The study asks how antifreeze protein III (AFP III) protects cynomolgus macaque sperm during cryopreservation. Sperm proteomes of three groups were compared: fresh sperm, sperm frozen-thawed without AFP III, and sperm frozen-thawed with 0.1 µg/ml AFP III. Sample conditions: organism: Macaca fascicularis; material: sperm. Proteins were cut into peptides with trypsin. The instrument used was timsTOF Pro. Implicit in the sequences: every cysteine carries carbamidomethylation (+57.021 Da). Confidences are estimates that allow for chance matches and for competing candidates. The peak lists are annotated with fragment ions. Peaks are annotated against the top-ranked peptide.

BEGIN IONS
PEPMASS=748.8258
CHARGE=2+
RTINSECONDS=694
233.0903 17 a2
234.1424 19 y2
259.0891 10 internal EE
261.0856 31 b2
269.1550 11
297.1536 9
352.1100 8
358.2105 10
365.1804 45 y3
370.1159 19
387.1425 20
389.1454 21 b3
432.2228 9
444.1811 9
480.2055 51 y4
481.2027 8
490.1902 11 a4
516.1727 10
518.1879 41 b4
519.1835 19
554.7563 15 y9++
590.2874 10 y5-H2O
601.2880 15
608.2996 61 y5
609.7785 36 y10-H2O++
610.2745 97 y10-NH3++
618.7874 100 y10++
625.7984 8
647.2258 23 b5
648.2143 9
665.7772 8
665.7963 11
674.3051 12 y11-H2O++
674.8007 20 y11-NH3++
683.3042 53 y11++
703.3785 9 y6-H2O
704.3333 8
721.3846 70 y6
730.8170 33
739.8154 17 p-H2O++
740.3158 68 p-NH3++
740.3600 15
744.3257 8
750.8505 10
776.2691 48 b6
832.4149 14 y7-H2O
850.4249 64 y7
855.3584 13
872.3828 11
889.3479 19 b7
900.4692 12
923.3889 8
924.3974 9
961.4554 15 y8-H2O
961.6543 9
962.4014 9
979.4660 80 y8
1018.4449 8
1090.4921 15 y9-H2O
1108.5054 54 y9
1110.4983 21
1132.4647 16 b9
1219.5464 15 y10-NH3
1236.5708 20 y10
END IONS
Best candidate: MEQEEELKDMSK (firm)
Mods: none | Monoisotopic mass: 1495.6534 Da | Precursor mass error: -10.9 ppm | Matched intensity: 77% | Backbone bonds with an ion: 10 of 11 | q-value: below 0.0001 | Measured neutral mass: 1495.637 Da